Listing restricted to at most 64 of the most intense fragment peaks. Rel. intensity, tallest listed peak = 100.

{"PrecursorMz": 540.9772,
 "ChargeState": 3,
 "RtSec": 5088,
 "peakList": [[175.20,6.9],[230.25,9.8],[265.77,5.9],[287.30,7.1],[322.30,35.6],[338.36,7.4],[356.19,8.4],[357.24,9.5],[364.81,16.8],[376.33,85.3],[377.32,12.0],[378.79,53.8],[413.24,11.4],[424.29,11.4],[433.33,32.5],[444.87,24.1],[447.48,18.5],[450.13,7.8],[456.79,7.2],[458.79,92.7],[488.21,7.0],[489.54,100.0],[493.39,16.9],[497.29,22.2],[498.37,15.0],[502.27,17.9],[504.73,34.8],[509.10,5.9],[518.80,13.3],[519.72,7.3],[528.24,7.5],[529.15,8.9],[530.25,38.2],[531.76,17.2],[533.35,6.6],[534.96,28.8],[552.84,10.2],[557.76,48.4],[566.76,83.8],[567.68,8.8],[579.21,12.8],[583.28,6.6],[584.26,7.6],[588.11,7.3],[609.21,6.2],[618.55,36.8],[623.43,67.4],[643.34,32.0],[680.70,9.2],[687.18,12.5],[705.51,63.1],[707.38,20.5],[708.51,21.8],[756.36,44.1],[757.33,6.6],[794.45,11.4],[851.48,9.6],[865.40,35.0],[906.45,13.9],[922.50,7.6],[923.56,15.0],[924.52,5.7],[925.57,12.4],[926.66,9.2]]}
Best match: [TMT6plex]-YHLLC[Carbamidomethyl]SELK[TMT6plex] (99%)
Mods: a TMT 6/10/11-plex tag on the N-terminus, carbamidomethylation on C5 and a TMT 6/10/11-plex tag on K9
Bond coverage: 7 of 8
Precursor neutral mass: 1619.910 Da
Annotated peaks: y_1 = 376.33; y_2 = 489.54; y_3 = 618.55; y_4 = 705.51; y_5 = 865.40; y_5^2 = 433.33; b_2 = 530.25; b_2^2 = 265.77; b_3 = 643.34; b_3^2 = 322.30; b_4 = 756.36; b_4^2 = 378.79; b_5^2 = 458.79; b_7^2 = 566.76; b_8^2 = 623.43; b_6-H2O^2 = 493.39; b_6^2 or a_2 = 502.27; y_1 13C = 377.32; b_4 13C = 757.33

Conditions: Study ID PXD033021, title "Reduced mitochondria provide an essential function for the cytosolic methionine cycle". Sample from Paratrimastix pyriformis. Sample conditions: material: cells; tmt channels: differential centrifugation subcellular fractions (LOPIT). The digesting enzyme was trypsin. The peptide ions were fragmented by CID; the mass spectrometer was Orbitrap Fusion. Fragments were measured at unit resolution, so match them within 0.5 m/z.